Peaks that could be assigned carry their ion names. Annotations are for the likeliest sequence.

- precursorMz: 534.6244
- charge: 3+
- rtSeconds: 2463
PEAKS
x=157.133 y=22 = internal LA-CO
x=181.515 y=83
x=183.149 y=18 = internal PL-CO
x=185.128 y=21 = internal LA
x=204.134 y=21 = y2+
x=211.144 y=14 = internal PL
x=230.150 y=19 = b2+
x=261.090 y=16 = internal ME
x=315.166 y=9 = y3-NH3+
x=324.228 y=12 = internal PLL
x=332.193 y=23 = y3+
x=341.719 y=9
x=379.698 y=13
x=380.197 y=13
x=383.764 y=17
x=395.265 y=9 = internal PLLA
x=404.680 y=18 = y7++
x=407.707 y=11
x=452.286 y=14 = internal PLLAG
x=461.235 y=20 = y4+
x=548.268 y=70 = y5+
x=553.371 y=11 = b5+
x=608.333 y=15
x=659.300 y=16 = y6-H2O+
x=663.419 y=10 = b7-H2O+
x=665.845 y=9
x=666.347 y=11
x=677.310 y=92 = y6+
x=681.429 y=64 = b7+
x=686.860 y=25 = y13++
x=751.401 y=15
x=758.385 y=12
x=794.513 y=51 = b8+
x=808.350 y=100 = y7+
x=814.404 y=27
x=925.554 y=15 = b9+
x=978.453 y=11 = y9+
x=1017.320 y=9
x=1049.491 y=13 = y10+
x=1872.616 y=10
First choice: TKPLLAGLMESEQGK
How sure: very high, 99%
Monoisotopic mass: 1600.8494 Da | Precursor mass error: +1.2 ppm | Explained intensity: 74% | Bonds covered: 10 of 14 | Precursor neutral mass: 1600.851 Da | Order not shown by the fragments: T1-K2, P3-L5, G14-K15

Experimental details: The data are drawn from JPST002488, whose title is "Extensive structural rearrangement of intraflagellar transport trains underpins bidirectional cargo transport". The sample was taken from Chlamydomonas reinhardtii. Conditions of this sample: strain: CC-4422 (dhc1b-3, mt+); genotype: dhc1b-3 temperature-sensitive dynein-2 heavy chain mutant; material: cilia; treatment: 34 °C for 10 hours, in situ DSSO cross-linking; medium: Tris-acetate-phosphate (TAP); extract: DSSO cross-linked peptides, size exclusion chromatography fraction; fraction: SEC C4. Proteins were cut into peptides with trypsin. Instrument: Orbitrap Eclipse.